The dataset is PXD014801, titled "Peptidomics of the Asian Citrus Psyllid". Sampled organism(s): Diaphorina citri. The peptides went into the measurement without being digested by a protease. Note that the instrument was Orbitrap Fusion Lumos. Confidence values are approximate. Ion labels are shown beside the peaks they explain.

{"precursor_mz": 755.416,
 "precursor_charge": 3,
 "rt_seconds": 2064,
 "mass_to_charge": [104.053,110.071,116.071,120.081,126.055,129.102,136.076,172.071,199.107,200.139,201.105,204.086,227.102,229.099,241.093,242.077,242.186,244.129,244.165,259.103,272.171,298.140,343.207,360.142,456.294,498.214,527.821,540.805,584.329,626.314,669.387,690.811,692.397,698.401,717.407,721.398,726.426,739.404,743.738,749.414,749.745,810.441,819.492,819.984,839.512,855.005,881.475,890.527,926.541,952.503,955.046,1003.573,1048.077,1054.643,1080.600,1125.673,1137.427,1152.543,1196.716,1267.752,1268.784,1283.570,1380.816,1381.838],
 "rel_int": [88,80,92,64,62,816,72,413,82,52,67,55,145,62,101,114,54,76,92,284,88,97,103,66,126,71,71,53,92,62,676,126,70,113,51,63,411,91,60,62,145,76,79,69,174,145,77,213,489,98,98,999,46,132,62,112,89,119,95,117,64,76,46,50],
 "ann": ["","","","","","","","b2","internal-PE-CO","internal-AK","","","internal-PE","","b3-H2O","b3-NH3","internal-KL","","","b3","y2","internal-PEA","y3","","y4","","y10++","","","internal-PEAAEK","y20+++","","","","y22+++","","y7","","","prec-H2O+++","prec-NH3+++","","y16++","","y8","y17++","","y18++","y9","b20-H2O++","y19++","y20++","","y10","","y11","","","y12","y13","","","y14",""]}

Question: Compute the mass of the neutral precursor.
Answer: 2263.226 Da. Working: subtract the proton mass 1.00728 from the m/z, then multiply by 3.

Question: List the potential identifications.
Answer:
* NGSPEAAEKLAAAKSIGNVLAPR [0.99]